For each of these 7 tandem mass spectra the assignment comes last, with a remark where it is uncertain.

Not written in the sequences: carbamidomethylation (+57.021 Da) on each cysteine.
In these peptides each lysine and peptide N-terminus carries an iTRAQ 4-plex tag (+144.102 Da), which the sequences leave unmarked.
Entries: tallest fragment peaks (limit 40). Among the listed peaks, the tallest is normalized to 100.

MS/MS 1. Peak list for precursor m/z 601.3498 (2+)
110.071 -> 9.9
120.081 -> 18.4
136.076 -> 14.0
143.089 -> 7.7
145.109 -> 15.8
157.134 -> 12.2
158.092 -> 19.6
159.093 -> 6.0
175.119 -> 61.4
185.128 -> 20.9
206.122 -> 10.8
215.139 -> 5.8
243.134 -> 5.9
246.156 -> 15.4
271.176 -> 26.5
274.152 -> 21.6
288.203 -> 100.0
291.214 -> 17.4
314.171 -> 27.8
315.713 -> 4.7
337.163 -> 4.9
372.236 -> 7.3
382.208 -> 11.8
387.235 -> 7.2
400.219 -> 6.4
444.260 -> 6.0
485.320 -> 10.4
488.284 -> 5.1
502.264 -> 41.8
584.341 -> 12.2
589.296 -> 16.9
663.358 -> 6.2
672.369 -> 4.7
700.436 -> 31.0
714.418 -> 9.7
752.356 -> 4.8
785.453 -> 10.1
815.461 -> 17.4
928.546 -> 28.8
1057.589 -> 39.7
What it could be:
* ELDVLAELR 0.99
Error: +1.2 ppm
Annotation:
110.071 -> 9.9 [?]
120.081 -> 18.4 [?]
136.076 -> 14.0 [?]
143.089 -> 7.7 [?]
145.109 -> 15.8 [whole tag]
157.134 -> 12.2 [int LA-CO]
158.092 -> 19.6 [y1-NH3]
159.093 -> 6.0 [?]
175.119 -> 61.4 [y1]
185.128 -> 20.9 [int LA]
206.122 -> 10.8 [?]
215.139 -> 5.8 [int EL-CO]
243.134 -> 5.9 [int EL]
246.156 -> 15.4 [a1]
271.176 -> 26.5 [y2-NH3]
274.152 -> 21.6 [b1]
288.203 -> 100.0 [y2]
291.214 -> 17.4 [?]
314.171 -> 27.8 [int LAE]
315.713 -> 4.7 [?]
337.163 -> 4.9 [?]
372.236 -> 7.3 [?]
382.208 -> 11.8 [?]
387.235 -> 7.2 [b2]
400.219 -> 6.4 [y3-NH3]
444.260 -> 6.0 [?]
485.320 -> 10.4 [?]
488.284 -> 5.1 [y4]
502.264 -> 41.8 [b3]
584.341 -> 12.2 [y5-NH3]
589.296 -> 16.9 [?]
663.358 -> 6.2 [?]
672.369 -> 4.7 [?]
700.436 -> 31.0 [y6]
714.418 -> 9.7 [b5]
752.356 -> 4.8 [?]
785.453 -> 10.1 [b6]
815.461 -> 17.4 [y7]
928.546 -> 28.8 [y8]
1057.589 -> 39.7 [?]

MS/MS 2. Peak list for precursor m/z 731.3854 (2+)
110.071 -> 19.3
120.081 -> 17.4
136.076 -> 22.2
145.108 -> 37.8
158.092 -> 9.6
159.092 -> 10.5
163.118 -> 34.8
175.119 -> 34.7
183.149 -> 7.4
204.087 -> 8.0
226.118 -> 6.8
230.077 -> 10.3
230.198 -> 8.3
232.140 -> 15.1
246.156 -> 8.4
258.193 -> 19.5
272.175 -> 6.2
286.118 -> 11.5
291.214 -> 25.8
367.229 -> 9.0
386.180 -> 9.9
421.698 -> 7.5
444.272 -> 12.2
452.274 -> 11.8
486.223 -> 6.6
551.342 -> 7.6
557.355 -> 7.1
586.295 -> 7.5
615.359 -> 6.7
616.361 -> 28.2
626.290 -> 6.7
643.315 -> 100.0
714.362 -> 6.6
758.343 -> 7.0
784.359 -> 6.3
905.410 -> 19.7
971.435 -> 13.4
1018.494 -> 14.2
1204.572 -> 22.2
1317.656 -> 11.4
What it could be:
* IWIFDGPAGEGR 0.99
Error: +1.9 ppm
Annotation:
110.071 -> 19.3 [?]
120.081 -> 17.4 [immonium F]
136.076 -> 22.2 [?]
145.108 -> 37.8 [whole tag]
158.092 -> 9.6 [y1-NH3]
159.092 -> 10.5 [immonium W]
163.118 -> 34.8 [?]
175.119 -> 34.7 [y1]
183.149 -> 7.4 [?]
204.087 -> 8.0 [?]
226.118 -> 6.8 [int GPA]
230.077 -> 10.3 [?]
230.198 -> 8.3 [a1]
232.140 -> 15.1 [y2]
246.156 -> 8.4 [?]
258.193 -> 19.5 [b1]
272.175 -> 6.2 [?]
286.118 -> 11.5 [?]
291.214 -> 25.8 [?]
367.229 -> 9.0 [?]
386.180 -> 9.9 [?]
421.698 -> 7.5 [?]
444.272 -> 12.2 [b2]
452.274 -> 11.8 [?]
486.223 -> 6.6 [?]
551.342 -> 7.6 [?]
557.355 -> 7.1 [b3]
586.295 -> 7.5 [y6]
615.359 -> 6.7 [?]
616.361 -> 28.2 [?]
626.290 -> 6.7 [y7-NH3]
643.315 -> 100.0 [y7]
714.362 -> 6.6 [?]
758.343 -> 7.0 [y8]
784.359 -> 6.3 [?]
905.410 -> 19.7 [y9]
971.435 -> 13.4 [?]
1018.494 -> 14.2 [y10]
1204.572 -> 22.2 [y11]
1317.656 -> 11.4 [?]

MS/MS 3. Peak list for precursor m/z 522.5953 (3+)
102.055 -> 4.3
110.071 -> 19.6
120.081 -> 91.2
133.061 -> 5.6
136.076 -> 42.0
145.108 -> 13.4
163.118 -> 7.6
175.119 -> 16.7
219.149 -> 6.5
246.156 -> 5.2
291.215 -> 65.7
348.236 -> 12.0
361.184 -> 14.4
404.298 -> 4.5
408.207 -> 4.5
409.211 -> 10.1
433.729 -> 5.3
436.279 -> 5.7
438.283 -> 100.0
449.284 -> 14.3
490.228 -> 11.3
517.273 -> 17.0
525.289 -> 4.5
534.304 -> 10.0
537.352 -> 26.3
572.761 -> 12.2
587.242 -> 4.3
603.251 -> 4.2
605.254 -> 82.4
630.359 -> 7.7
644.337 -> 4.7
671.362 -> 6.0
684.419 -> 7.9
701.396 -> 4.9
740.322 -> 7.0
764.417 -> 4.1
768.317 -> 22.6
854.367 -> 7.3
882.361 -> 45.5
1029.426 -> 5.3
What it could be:
* TDEDYNFVFK 0.99
Error: -0.8 ppm
Annotation:
102.055 -> 4.3 [immonium E]
110.071 -> 19.6 [?]
120.081 -> 91.2 [immonium F]
133.061 -> 5.6 [?]
136.076 -> 42.0 [immonium Y]
145.108 -> 13.4 [whole tag]
163.118 -> 7.6 [?]
175.119 -> 16.7 [?]
219.149 -> 6.5 [?]
246.156 -> 5.2 [b1]
291.215 -> 65.7 [y1]
348.236 -> 12.0 [?]
361.184 -> 14.4 [b2]
404.298 -> 4.5 [?]
408.207 -> 4.5 [?]
409.211 -> 10.1 [?]
433.729 -> 5.3 [?]
436.279 -> 5.7 [?]
438.283 -> 100.0 [y2]
449.284 -> 14.3 [?]
490.228 -> 11.3 [b3]
517.273 -> 17.0 [?]
525.289 -> 4.5 [?]
534.304 -> 10.0 [?]
537.352 -> 26.3 [y3]
572.761 -> 12.2 [?]
587.242 -> 4.3 [b4-H2O]
603.251 -> 4.2 [?]
605.254 -> 82.4 [b4]
630.359 -> 7.7 [?]
644.337 -> 4.7 [?]
671.362 -> 6.0 [?]
684.419 -> 7.9 [y4]
701.396 -> 4.9 [?]
740.322 -> 7.0 [a5]
764.417 -> 4.1 [?]
768.317 -> 22.6 [b5]
854.367 -> 7.3 [a6]
882.361 -> 45.5 [b6]
1029.426 -> 5.3 [b7]

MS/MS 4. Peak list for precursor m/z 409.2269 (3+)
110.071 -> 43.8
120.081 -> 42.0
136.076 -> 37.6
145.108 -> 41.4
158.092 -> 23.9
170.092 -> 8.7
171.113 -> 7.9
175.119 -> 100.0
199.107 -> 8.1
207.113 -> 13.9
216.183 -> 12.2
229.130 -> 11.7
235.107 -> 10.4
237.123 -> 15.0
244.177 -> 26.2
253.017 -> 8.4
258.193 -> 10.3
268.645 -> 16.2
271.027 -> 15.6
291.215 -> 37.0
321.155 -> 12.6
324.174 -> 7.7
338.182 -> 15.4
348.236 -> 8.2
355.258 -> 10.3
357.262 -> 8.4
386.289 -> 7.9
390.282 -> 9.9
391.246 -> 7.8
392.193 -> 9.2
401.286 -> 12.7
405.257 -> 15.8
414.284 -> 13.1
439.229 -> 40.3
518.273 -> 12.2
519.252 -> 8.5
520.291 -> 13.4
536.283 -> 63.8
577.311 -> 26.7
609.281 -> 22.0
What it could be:
* VFEGIPTYR 0.99
Error: -2.9 ppm
Annotation:
110.071 -> 43.8 [?]
120.081 -> 42.0 [immonium F]
136.076 -> 37.6 [immonium Y]
145.108 -> 41.4 [whole tag]
158.092 -> 23.9 [y1-NH3]
170.092 -> 8.7 [?]
171.113 -> 7.9 [int GI]
175.119 -> 100.0 [y1]
199.107 -> 8.1 [int PT]
207.113 -> 13.9 [?]
216.183 -> 12.2 [a1]
229.130 -> 11.7 [?]
235.107 -> 10.4 [?]
237.123 -> 15.0 [?]
244.177 -> 26.2 [b1]
253.017 -> 8.4 [?]
258.193 -> 10.3 [?]
268.645 -> 16.2 [y4++]
271.027 -> 15.6 [?]
291.215 -> 37.0 [?]
321.155 -> 12.6 [y2-NH3]
324.174 -> 7.7 [?]
338.182 -> 15.4 [y2]
348.236 -> 8.2 [?]
355.258 -> 10.3 [?]
357.262 -> 8.4 [?]
386.289 -> 7.9 [?]
390.282 -> 9.9 [?]
391.246 -> 7.8 [b2]
392.193 -> 9.2 [?]
401.286 -> 12.7 [?]
405.257 -> 15.8 [?]
414.284 -> 13.1 [?]
439.229 -> 40.3 [y3]
518.273 -> 12.2 [y4-H2O]
519.252 -> 8.5 [y4-NH3]
520.291 -> 13.4 [b3]
536.283 -> 63.8 [y4]
577.311 -> 26.7 [b4]
609.281 -> 22.0 [?]

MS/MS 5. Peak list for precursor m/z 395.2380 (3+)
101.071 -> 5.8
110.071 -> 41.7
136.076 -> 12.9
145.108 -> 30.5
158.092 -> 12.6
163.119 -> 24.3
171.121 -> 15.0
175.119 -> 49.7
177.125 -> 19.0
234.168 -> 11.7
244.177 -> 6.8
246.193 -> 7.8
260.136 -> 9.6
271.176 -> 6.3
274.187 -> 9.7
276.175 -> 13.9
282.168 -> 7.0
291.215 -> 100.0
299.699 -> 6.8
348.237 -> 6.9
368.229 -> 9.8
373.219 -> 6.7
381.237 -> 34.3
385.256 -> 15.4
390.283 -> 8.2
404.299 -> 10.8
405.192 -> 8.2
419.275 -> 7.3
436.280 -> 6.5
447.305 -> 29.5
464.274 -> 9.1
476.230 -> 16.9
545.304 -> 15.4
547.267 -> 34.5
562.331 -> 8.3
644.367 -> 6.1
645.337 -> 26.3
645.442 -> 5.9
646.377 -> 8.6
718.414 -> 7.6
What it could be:
* VHIGADGVK 0.99
Error: -3.6 ppm
Annotation:
101.071 -> 5.8 [?]
110.071 -> 41.7 [immonium H]
136.076 -> 12.9 [?]
145.108 -> 30.5 [whole tag]
158.092 -> 12.6 [?]
163.119 -> 24.3 [?]
171.121 -> 15.0 [?]
175.119 -> 49.7 [?]
177.125 -> 19.0 [?]
234.168 -> 11.7 [?]
244.177 -> 6.8 [b1]
246.193 -> 7.8 [?]
260.136 -> 9.6 [?]
271.176 -> 6.3 [?]
274.187 -> 9.7 [y1-NH3]
276.175 -> 13.9 [b4++]
282.168 -> 7.0 [?]
291.215 -> 100.0 [y1]
299.699 -> 6.8 [?]
348.237 -> 6.9 [?]
368.229 -> 9.8 [?]
373.219 -> 6.7 [?]
381.237 -> 34.3 [b2]
385.256 -> 15.4 [?]
390.283 -> 8.2 [y2]
404.299 -> 10.8 [?]
405.192 -> 8.2 [?]
419.275 -> 7.3 [?]
436.280 -> 6.5 [?]
447.305 -> 29.5 [y3]
464.274 -> 9.1 [?]
476.230 -> 16.9 [?]
545.304 -> 15.4 [y4-NH3]
547.267 -> 34.5 [?]
562.331 -> 8.3 [y4]
644.367 -> 6.1 [?]
645.337 -> 26.3 [?]
645.442 -> 5.9 [?]
646.377 -> 8.6 [?]
718.414 -> 7.6 [?]

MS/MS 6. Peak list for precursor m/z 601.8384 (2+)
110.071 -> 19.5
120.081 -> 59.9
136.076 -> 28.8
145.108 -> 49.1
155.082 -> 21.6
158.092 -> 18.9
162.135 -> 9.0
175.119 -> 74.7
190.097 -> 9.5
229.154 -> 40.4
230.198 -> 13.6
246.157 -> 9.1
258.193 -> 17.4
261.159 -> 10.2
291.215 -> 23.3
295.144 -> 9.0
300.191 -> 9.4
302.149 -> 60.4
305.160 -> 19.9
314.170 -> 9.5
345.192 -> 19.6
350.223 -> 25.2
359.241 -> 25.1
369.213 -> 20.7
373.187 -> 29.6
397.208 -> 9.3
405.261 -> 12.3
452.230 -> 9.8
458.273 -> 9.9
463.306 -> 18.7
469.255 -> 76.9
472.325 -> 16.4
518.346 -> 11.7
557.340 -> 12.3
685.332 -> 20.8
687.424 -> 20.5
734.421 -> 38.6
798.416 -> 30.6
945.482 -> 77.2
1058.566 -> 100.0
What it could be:
* LFLTDFFR 0.99
Error: +0.4 ppm
Annotation:
110.071 -> 19.5 [?]
120.081 -> 59.9 [immonium F]
136.076 -> 28.8 [?]
145.108 -> 49.1 [whole tag]
155.082 -> 21.6 [?]
158.092 -> 18.9 [y1-NH3]
162.135 -> 9.0 [?]
175.119 -> 74.7 [y1]
190.097 -> 9.5 [?]
229.154 -> 40.4 [?]
230.198 -> 13.6 [a1]
246.157 -> 9.1 [?]
258.193 -> 17.4 [b1]
261.159 -> 10.2 [int FL]
291.215 -> 23.3 [?]
295.144 -> 9.0 [int FF]
300.191 -> 9.4 [?]
302.149 -> 60.4 [?]
305.160 -> 19.9 [y2-NH3]
314.170 -> 9.5 [?]
345.192 -> 19.6 [?]
350.223 -> 25.2 [?]
359.241 -> 25.1 [?]
369.213 -> 20.7 [?]
373.187 -> 29.6 [?]
397.208 -> 9.3 [?]
405.261 -> 12.3 [b2]
452.230 -> 9.8 [y3-NH3]
458.273 -> 9.9 [?]
463.306 -> 18.7 [?]
469.255 -> 76.9 [y3]
472.325 -> 16.4 [?]
518.346 -> 11.7 [b3]
557.340 -> 12.3 [?]
685.332 -> 20.8 [y5]
687.424 -> 20.5 [?]
734.421 -> 38.6 [b5]
798.416 -> 30.6 [y6]
945.482 -> 77.2 [y7]
1058.566 -> 100.0 [?]

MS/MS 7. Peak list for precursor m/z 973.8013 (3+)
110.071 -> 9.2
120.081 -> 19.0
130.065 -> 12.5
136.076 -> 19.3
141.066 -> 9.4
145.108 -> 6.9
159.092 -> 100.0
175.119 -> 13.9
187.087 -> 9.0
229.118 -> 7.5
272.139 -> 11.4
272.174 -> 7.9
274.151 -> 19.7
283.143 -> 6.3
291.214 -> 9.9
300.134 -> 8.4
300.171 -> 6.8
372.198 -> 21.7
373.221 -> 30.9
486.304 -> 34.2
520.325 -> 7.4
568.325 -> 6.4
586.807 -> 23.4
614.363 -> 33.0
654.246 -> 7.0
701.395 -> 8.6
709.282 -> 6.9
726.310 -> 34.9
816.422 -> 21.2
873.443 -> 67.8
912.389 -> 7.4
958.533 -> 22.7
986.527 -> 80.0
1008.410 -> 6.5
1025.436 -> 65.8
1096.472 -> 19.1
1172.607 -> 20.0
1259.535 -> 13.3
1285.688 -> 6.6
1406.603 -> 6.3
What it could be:
* LFYVGDGANDFCPM[+15.9949]GLLAGGDVAFPR 0.60
Annotation:
110.071 -> 9.2 [?]
120.081 -> 19.0 [immonium F]
130.065 -> 12.5 [?]
136.076 -> 19.3 [immonium Y]
141.066 -> 9.4 [?]
145.108 -> 6.9 [whole tag]
159.092 -> 100.0 [?]
175.119 -> 13.9 [y1]
187.087 -> 9.0 [?]
229.118 -> 7.5 [?]
272.139 -> 11.4 [?]
272.174 -> 7.9 [y2]
274.151 -> 19.7 [?]
283.143 -> 6.3 [?]
291.214 -> 9.9 [?]
300.134 -> 8.4 [?]
300.171 -> 6.8 [?]
372.198 -> 21.7 [y7-H2O++]
373.221 -> 30.9 [?]
486.304 -> 34.2 [?]
520.325 -> 7.4 [?]
568.325 -> 6.4 [b3]
586.807 -> 23.4 [?]
614.363 -> 33.0 [?]
654.246 -> 7.0 [?]
701.395 -> 8.6 [?]
709.282 -> 6.9 [?]
726.310 -> 34.9 [?]
816.422 -> 21.2 [?]
873.443 -> 67.8 [?]
912.389 -> 7.4 [?]
958.533 -> 22.7 [?]
986.527 -> 80.0 [?]
1008.410 -> 6.5 [?]
1025.436 -> 65.8 [?]
1096.472 -> 19.1 [?]
1172.607 -> 20.0 [?]
1259.535 -> 13.3 [?]
1285.688 -> 6.6 [?]
1406.603 -> 6.3 [?]

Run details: Taxon: Mus musculus. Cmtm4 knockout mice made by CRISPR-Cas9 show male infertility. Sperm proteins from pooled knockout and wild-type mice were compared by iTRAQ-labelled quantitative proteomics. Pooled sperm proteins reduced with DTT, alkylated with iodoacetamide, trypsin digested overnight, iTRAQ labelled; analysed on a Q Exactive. Experimental condition: material: sperm; itraq mix: Cmtm4 knockout and wild type. The proteins had been digested by trypsin. Run on Q Exactive.